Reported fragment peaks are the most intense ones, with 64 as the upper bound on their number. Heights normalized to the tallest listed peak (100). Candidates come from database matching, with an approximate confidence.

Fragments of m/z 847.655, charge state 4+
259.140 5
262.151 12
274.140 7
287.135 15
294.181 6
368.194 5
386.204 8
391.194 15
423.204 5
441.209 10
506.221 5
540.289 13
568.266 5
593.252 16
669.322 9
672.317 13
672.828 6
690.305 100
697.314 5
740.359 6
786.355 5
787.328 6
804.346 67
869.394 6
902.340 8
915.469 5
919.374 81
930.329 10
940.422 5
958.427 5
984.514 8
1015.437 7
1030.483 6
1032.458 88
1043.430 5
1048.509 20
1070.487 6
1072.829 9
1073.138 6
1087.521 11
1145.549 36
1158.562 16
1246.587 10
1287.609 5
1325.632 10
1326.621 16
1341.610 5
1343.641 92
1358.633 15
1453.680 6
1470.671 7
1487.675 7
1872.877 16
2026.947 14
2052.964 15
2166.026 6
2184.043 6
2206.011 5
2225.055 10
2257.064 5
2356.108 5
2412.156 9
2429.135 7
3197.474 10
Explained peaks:
262.151  y2 +SR
391.194  y3 +E
506.221  y4 +D
593.252  y5 +S
690.305  y6 +P
804.346  y7 +N
919.374  y8 +D
1032.458  y9 +I
1145.549  y10 +I
1246.587  y11 +T
1343.641  y12 +P
274.140  b3 +TAT
787.328  y7-17
902.340  y8-17
1015.437  y9-17
1325.632  y12-18
1326.621  y12-17
1453.680  y13-18
2412.156  y21-18
3197.474  y30-18
441.209  b6-18
669.322  b8-18
740.359  b9-18
869.394  b10-18
2026.947  b20-18
2225.055  b22-18
287.135  internal-ATGG
Hits:
1) TATGGAVEAEAGDKKGYYFQPTIIDNPSDESR (90%)
Formula: C146H223N39O54; Calculated mass: 3386.5903 Da; Matched intensity: 70%; Protein match: aldehyde dehydrogenase (NAD(+)) (SMACR_07270, A0A8S8ZUA3); Residues: 350-381; Taxon: Sordaria macrospora; Observed mass: 3386.591 Da; Stretches of unproven order: T1-T3, G4-Q20, S31-R32

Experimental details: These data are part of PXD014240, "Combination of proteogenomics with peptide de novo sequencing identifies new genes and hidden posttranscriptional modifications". The analysed material came from Sordaria macrospora. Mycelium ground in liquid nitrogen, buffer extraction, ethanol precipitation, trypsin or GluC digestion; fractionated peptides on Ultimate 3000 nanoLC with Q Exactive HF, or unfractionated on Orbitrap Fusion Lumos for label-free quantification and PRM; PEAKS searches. Conditions of this sample: strain: R19027 (wild type); genotype: wild type; genome: PRJNA391581; material: mycelium; time: 7 days; medium: BMM liquid medium; method: trypsin digestion, pH 8. Protease: trypsin.